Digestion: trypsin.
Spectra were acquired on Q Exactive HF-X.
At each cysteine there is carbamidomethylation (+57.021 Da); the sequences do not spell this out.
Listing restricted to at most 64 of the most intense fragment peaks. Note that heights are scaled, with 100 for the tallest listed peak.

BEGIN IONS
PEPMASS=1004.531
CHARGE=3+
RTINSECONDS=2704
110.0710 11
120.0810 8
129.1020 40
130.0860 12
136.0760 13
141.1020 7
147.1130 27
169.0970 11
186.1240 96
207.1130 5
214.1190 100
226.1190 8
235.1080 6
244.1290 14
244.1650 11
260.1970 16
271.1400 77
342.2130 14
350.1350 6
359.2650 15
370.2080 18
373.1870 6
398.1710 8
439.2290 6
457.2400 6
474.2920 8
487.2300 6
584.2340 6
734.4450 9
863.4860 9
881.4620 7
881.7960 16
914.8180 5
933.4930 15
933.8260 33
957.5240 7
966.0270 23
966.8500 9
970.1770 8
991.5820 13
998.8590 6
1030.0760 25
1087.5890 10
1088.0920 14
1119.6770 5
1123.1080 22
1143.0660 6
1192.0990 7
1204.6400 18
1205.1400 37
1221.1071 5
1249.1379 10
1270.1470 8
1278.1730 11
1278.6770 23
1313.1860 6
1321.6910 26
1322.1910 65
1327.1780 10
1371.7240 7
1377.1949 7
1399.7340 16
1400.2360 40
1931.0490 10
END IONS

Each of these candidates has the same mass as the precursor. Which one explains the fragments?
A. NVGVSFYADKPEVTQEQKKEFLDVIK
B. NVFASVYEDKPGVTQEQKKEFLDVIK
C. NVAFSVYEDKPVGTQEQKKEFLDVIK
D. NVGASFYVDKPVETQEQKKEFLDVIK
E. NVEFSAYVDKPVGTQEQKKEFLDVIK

The answer is NVGVSFYADKPEVTQEQKKEFLDVIK, option A. b and y ions matched to peaks: 21 for A, 11 for B, 11 for C, 16 for D and 11 for E.

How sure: very strong
Peak labels: 120.0810: immonium F, 129.1020: y1-H2O, 130.0860: y1-NH3, 136.0760: immonium Y, 147.1130: y1, 186.1240: a2, 207.1130: int. SF-CO, 214.1190: b2, 235.1080: int. SF, 244.1290: int. DK, 260.1970: y2, 271.1400: b3, 342.2130: a4, 350.1350: int. YAD, 359.2650: y3, 370.2080: b4, 398.1710: int. SFY, 439.2290: b5-H2O, 457.2400: b5, 474.2920: y4, 734.4450: y6, 863.4860: y7, 933.4930: y24+++, 933.8260: y24+++ iso1, 966.0270: y16++, 991.5820: y8, 998.8590: precursor-NH3+++, 1030.0760: y17++, 1087.5890: y18++, 1088.0920: y18++ iso1, 1119.6770: y9, 1123.1080: y19++, 1204.6400: y20++, 1205.1400: y20++ iso1, 1278.1730: y21++, 1278.6770: y21++ iso1, 1313.1860: y22-NH3++, 1321.6910: y22++, 1322.1910: y22++ iso1, 1399.7340: y24++, 1400.2360: y24++ iso1, 1931.0490: y16